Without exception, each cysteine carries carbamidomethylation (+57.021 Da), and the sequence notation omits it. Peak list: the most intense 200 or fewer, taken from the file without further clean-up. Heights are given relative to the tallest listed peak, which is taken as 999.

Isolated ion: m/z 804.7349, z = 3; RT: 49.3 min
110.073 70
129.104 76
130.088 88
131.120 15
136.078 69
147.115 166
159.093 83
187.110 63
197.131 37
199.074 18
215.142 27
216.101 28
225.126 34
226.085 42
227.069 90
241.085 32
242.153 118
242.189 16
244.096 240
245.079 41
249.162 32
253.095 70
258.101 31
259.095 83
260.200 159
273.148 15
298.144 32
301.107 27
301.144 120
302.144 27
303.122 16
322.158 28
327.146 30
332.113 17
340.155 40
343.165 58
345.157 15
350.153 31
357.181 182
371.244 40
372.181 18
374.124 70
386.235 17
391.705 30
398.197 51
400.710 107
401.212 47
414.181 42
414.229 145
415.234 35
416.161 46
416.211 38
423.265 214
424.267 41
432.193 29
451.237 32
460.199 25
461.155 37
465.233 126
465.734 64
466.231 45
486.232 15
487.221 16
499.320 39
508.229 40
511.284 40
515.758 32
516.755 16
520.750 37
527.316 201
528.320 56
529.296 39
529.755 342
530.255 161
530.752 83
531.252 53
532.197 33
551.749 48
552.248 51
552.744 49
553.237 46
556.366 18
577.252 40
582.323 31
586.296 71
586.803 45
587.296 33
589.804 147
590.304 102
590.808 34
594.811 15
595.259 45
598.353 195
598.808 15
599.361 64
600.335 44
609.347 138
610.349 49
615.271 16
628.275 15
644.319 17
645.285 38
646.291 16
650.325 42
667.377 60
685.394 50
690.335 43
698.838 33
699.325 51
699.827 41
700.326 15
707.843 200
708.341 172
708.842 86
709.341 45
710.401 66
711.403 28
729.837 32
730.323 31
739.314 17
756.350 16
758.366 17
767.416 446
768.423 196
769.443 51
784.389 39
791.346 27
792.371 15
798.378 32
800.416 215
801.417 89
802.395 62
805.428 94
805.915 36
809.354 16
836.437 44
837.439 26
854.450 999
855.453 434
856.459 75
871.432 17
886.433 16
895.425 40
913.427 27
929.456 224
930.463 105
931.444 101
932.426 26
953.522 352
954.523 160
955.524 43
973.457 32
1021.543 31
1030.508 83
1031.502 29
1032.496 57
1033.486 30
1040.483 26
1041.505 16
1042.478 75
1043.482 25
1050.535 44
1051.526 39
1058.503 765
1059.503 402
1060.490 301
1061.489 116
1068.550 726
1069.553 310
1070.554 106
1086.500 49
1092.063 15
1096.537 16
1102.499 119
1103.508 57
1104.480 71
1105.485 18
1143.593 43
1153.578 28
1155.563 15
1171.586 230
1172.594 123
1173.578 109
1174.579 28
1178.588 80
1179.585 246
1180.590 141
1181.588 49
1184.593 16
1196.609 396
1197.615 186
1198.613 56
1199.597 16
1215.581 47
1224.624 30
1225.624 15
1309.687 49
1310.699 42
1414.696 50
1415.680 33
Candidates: {"AHHLLASDEEIQDVSGTWYLK": "99%"}
Error: +3.0 ppm
Cleavages seen: 12 of 20
Neutral mass: 2411.183 Da
Order taken from the database: A1-D8
Peak identities:
  110.073 immonium H
  129.104 y1-H2O
  130.088 y1-NH3
  136.078 immonium Y
  147.115 y1
  159.093 immonium W
  187.110 int VS
  216.101 int QD-CO
  227.069 int DE-H2O
  241.085 int EE-H2O
  242.153 int IQ
  242.189 y2-H2O
  244.096 int QD
  245.079 int DE
  259.095 int EE
  260.200 y2
  322.158 int WY-CO
  327.146 int GTW-H2O
  332.113 int SDE
  343.165 int QDV
  345.157 int GTW
  350.153 int WY
  357.181 int IQD
  372.181 int EEI
  374.124 int DEE
  423.265 y3
  424.267 y3 isotope
  432.193 int SGTW
  461.155 int SDEE
  589.804 y10-H2O++
  590.304 y10-H2O++ isotope
  590.808 y10-H2O++ 2nd isotope
  598.808 y10++
  609.347 y4
  610.349 y4 isotope
  710.401 y5
  711.403 y5 isotope
  767.416 y6
  768.423 y6 isotope
  784.389 y13++
  836.437 y7-H2O
  837.439 y7-H2O isotope
  854.450 y7
  855.453 y7 isotope
  856.459 y7 2nd isotope
  953.522 y8
  954.523 y8 isotope
  955.524 y8 2nd isotope
  1050.535 y9-H2O
  1068.550 y9
  1069.553 y9 isotope
  1070.554 y9 2nd isotope
  1178.588 y10-H2O
  1179.585 y10-NH3
  1180.590 y10-NH3 isotope
  1181.588 y10-NH3 2nd isotope
  1196.609 y10
  1197.615 y10 isotope
  1198.613 y10 2nd isotope
  1309.687 y11
  1310.699 y11 isotope

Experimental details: The sample comes from Homo sapiens. Ions fragmented via HCD.